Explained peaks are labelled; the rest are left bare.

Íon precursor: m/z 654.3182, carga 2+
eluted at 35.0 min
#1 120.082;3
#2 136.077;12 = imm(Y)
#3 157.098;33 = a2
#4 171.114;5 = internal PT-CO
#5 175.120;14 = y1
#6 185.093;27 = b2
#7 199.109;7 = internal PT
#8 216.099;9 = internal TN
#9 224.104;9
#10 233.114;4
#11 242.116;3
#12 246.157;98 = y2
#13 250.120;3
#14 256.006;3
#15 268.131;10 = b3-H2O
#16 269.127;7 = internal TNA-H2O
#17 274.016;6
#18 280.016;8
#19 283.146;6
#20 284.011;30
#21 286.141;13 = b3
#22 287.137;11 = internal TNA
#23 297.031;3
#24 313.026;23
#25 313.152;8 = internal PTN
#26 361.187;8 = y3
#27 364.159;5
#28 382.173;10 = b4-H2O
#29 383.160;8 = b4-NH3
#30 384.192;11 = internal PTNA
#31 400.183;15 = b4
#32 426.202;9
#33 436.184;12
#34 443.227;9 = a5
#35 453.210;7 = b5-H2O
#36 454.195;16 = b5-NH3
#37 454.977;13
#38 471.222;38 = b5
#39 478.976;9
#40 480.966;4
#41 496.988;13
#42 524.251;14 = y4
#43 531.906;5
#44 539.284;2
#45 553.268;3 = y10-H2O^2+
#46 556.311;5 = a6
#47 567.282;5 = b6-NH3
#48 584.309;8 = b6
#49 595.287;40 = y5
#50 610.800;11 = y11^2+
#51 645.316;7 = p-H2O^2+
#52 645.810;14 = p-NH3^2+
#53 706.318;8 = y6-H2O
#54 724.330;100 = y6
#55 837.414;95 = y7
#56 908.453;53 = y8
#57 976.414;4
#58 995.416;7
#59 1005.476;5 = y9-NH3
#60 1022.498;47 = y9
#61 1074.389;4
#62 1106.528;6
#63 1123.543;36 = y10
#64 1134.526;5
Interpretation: SPTNAIEAYDAR, 0.99
Modifications: none
Formula: C55H86N16O21
Mass error: +5.0 ppm
Matched intensity: 81%
Bonds covered: 11 of 11
Protein match: Kelch-like protein 10 (KLHL10, Q6JEL2)
Species: Homo sapiens
Measured neutral mass: 1306.622 Da

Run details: In terms of species, the sample is from Homo sapiens. The method of fragmentation was HCD.